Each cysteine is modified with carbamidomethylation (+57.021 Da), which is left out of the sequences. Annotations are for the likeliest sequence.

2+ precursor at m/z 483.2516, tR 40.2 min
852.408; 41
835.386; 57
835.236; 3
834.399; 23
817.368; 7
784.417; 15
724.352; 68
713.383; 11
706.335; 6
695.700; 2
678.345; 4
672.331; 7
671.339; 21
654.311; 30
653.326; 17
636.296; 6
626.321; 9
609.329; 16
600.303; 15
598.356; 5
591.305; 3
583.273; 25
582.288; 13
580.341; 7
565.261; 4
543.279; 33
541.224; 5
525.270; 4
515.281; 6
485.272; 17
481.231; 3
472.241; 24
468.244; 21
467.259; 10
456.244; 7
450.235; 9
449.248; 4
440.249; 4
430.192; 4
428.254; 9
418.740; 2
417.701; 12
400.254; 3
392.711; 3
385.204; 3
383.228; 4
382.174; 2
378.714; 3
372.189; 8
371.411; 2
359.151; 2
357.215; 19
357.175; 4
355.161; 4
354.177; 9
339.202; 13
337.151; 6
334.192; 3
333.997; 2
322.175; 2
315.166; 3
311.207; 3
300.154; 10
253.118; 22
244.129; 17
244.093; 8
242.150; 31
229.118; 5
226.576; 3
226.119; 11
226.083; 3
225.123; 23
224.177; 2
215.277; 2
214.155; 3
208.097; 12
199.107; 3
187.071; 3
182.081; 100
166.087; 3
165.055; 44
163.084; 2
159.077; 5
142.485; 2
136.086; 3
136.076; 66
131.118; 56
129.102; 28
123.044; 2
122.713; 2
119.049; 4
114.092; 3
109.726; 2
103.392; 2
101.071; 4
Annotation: y1+ = 182.081 | y2+ = 253.118 | y4+ = 481.231 | y5+ = 609.329 | y6+ = 724.352 | y7+ = 852.408 | b2+ = 242.150 | b3+ = 357.175 | b4+ = 485.272 | b5+ = 598.356 | b6+ = 713.383 | b7+ = 784.417 | b7++ = 392.711 | y6-H2O+ = 706.335 | y7-H2O+ = 834.399 | y7-NH3+ = 835.386 | y7-H2O++ = 417.701 | b2-NH3+ = 225.123 | b4-H2O+ = 467.259 | b4-NH3+ = 468.244 | b5-H2O+ = 580.341 | a2+ = 214.155 | int(DA-CO) = 159.077 | int(DA) = 187.071 | int(LD) = 229.118 | int(QD) = 244.093 | int(DK) = 244.129 | int(LDA) = 300.154 | int(DKL) = 357.215 | int(QDK) = 372.189 | int(DKLD) = 472.241 | imm. Q = 101.071 | imm. Y = 136.076
Possible peptides: {"IQDKLDAY": "99%"}
Modifications: none; Intensity explained: 57%; Protein: Syntaxin-binding protein 1 (STXBP1, P61764); Position in protein: 205-212; Protein's organism: Homo sapiens; Observed mass: 964.489 Da

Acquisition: Biological source: Homo sapiens. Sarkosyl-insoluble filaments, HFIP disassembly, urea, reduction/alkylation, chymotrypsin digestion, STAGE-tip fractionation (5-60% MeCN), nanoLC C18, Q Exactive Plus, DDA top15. Proteins were proteolysed with chymotrypsin. For these measurements the instrument was Q Exactive Plus and fragmentation was done by HCD.